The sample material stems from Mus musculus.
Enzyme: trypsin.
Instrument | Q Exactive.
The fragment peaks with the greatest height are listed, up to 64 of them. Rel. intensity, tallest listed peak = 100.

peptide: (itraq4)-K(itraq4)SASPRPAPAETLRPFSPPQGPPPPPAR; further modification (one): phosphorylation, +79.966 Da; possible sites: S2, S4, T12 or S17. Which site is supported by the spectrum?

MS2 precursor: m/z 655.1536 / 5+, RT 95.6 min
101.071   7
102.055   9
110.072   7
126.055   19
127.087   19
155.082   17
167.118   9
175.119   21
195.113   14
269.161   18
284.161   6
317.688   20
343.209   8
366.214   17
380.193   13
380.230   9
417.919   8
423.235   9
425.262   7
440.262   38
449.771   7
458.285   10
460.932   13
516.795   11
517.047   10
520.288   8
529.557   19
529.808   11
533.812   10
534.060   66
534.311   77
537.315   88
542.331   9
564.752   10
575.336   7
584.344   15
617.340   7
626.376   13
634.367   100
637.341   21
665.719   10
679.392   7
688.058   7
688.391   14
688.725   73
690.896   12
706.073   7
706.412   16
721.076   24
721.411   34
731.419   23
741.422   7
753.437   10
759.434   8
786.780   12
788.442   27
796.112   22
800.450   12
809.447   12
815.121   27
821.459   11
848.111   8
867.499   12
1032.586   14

The assignment to S17 agrees with b14 3+ at 584.344, b16 3+ at 665.719 and b12 2+ at 741.422, while the assignment to T12 does not. What is seen for b11 3+ at 460.932, b14 3+ at 584.344 and b10 2+ at 626.376 fits S17 and does not fit S4. The observation of b11 3+ at 460.932, b14 3+ at 584.344 and b10 2+ at 626.376 is consistent with S17 and inconsistent with S2. Site: S17. Peptide: (itraq4)-K(itraq4)SASPRPAPAETLRPFS(ph)PPQGPPPPPAR.

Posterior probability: 95%
What each peak is:
- y6, 634.367
- y5, 537.315
- y4, 440.262
- y8, 788.442
- y7, 731.419
- y1, 175.119
- y6 2+, 317.688
- int. GP-CO, 127.087
- y5 2+, 269.161
- int. GP, 155.082
- y7 2+, 366.214
- b14 3+, 584.344
- b17-H3PO4 2+, 1032.586
- int. PP, 195.113
- int. PPQG, 380.193
- b11 3+, 460.932
- b10 2+, 626.376
- b11 2+, 690.896
- b14-NH3 2+, 867.499
- b16 3+, 665.719
- b8-NH3 2+, 533.812
- b6 2+, 458.285
- b8 2+, 542.331
- b5 2+, 380.230
- y4-NH3, 423.235
- int. PP-CO, 167.118
- Imm-E, 102.055
- b10 3+, 417.919
- y5-NH3, 520.288
- y3, 343.209
- b6-NH3 2+, 449.771
- b12 2+, 741.422
- Imm-Q, 101.071
- y6-NH3, 617.340